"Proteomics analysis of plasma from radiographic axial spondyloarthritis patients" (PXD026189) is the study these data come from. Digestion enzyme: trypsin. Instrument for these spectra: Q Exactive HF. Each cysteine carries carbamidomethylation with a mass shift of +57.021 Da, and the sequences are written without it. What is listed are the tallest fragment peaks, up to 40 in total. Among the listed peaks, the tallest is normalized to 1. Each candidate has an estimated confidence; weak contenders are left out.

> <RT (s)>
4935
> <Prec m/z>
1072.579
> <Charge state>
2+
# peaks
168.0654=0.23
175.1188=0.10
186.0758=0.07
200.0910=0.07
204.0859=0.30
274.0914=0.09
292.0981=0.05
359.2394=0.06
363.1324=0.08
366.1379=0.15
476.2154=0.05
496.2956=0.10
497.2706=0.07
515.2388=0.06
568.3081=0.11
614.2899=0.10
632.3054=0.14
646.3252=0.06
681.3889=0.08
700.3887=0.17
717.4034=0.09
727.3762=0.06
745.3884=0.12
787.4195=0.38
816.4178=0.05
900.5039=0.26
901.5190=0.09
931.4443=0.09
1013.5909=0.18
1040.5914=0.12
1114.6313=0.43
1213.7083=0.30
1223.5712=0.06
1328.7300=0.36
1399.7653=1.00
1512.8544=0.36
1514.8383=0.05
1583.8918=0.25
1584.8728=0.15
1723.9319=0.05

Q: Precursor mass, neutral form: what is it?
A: Computed: 2143.143 Da. Method: (m/z − 1.00728) × 2.

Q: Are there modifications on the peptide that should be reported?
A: Yes, this peptide carries oxidation on M6.

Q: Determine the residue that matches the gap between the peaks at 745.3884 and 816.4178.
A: Gap 71.0294: alanine (A), residue mass 71.0371.

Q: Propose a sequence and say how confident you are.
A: VGLSGM[Oxidation]AIADVTLLSGFHALR
Est. probability: 99%

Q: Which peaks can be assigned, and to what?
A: y13 = 1399.7653; y10 = 1114.6313; y7 = 787.4195; y12 = 1328.7300; y14 = 1512.8544; y11 = 1213.7083; y8 = 900.5039; y15 = 1583.8918; y9 = 1013.5909; y6 = 700.3887; b7 = 632.3054; b8 = 745.3884; b7-CH4SO = 568.3081; y4 = 496.2956; b7-H2O = 614.2899; y1 = 175.1188; b10 = 931.4443; internal SGM[Oxidation]A = 363.1324; b8-CH4SO = 681.3889; b6-CH4SO = 497.2706; y3 = 359.2394; b8-H2O = 727.3762; internal SGM[Oxidation] = 292.0981; b9 = 816.4178

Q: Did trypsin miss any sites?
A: The peptide contains none.

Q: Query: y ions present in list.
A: y1, y3, y4, y6, y7, y8, y9, y10, y11, y12, y13, y14 and y15.

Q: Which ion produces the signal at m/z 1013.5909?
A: You are looking at y9 at m/z 1013.5909, which corresponds to the last 9 residues (LLSGFHALR), charge 1+.

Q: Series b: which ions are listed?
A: b7, b8, b9 and b10.